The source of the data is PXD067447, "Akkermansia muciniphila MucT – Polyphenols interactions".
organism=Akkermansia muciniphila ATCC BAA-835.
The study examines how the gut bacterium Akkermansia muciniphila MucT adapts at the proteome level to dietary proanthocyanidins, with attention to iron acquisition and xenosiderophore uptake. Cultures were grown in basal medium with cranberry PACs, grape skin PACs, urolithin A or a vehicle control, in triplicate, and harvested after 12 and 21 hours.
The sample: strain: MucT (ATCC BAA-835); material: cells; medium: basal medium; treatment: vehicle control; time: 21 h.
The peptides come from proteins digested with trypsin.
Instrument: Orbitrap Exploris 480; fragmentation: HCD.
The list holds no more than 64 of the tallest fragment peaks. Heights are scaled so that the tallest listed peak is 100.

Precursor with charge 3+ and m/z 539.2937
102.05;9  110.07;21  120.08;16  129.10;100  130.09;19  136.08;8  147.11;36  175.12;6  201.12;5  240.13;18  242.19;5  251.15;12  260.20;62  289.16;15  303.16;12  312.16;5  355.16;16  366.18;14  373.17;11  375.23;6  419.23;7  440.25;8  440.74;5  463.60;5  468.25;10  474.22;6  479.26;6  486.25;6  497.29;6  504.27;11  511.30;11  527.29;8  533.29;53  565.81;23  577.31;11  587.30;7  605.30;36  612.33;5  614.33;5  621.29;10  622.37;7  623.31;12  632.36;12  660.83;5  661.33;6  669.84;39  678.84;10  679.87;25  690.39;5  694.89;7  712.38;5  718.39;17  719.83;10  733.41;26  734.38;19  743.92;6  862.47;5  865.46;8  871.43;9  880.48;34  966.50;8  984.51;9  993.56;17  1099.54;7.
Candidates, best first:
1) EKDIHLFTKEDLK (0.99)
Modified residues: none
Precursor error: -1.5 ppm
Matched intensity: 80%
Bonds covered: 12 of 12
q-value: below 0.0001
From protein: NADH:flavin oxidoreductase/NADH oxidase (Amuc_1951, B2UNP8)
Species: Akkermansia muciniphila
Neutral mass: 1614.859 Da
Order taken from the database: none
Explained peaks:
129.10,y1-H2O
260.20,y2
533.29,prec-H2O+++
669.84,b11-H2O++
605.30,b5-H2O
147.11,y1
880.48,y7
733.41,y6
679.87,y11++
565.81,y9++
110.07,immonium H
130.09,y1-NH3
240.13,b2-H2O
718.39,b6-H2O
993.56,y8
120.08,immonium F
355.16,b3-H2O
366.18,int. DIH
251.15,int. IH
632.36,y5
303.16,b5-H2O++
623.31,b5
373.17,b3
504.27,y4
678.84,b11++
468.25,b4-H2O
984.51,b8
102.05,a1
865.46,b7-H2O
966.50,b8-H2O
474.22,int. TKED
479.26,int. DIHL
497.29,y8++
486.25,b4
743.92,y12++
375.23,y3
440.74,y7++
242.19,y2-H2O
312.16,b5++
612.33,b10-H2O++
862.47,y7-H2O